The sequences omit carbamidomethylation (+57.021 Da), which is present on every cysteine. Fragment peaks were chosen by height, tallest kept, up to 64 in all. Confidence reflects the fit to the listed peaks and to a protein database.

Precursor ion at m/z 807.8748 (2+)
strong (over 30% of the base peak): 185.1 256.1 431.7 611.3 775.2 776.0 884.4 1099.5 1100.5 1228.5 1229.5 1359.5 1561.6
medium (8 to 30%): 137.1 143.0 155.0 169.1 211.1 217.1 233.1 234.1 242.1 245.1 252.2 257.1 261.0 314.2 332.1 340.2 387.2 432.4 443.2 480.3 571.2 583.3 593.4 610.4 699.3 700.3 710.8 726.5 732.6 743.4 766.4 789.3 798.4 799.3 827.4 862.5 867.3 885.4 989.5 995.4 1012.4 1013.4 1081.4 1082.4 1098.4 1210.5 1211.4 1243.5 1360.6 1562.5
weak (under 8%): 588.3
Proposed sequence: AALMESQGQQQEER(+10)
P(correct): 99%
Elemental formula: C57[13C]6H105N17[15N]4O26S
Precursor error: +0.5 ppm
Precursor neutral mass: 1613.735 Da
Order not shown by the fragments: none
Peak labels: {"1099.5": "y(9)", "884.4": "y(7)", "1228.5": "y(10)", "256.1": "b(3)", "1100.5": "y(9) iso1", "1229.5": "y(10) iso1", "1359.5": "y(11)", "185.1": "y(1)", "885.4": "y(7) iso1", "1012.4": "y(8)", "1360.6": "y(11) iso1", "699.3": "y(5)", "995.4": "y(8)-NH3", "314.2": "y(2)", "443.2": "y(3)", "571.2": "y(4)", "1211.4": "y(10)-NH3", "1210.5": "y(10)-H2O", "827.4": "y(6)", "143.0": "b(2)", "1013.4": "y(8) iso1", "1082.4": "y(9)-NH3", "867.3": "y(7)-NH3", "700.3": "y(5) iso1", "387.2": "b(4)"}

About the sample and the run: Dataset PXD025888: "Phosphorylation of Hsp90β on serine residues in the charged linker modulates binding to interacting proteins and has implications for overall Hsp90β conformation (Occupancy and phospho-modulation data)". This sample is of Homo sapiens origin. Instrument used: Orbitrap Fusion. The fragment scans are low resolution (about ±0.5 m/z).